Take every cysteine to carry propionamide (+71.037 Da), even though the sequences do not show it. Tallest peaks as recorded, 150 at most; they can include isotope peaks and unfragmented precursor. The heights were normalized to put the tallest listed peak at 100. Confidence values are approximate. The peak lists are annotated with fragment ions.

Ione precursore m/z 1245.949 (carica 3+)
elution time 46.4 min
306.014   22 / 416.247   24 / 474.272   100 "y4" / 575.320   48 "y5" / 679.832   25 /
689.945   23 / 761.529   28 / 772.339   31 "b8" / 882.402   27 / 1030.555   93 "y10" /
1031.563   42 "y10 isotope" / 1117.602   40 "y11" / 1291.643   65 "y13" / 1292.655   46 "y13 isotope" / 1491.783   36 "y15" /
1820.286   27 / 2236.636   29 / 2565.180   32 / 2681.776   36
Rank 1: DISAQEGASPASLMAMGTTSPQLSLSSSPTASVTPTTR, 60%

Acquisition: The analysed material came from Homo sapiens. The sample: material: primary hepatic stellate cells; treatment: vehicle (PBS); time: 2 h; extract: anti-His tag co-immunoprecipitation. Proteins were proteolysed with trypsin. Fragmentation: HCD; instrument: Orbitrap Fusion.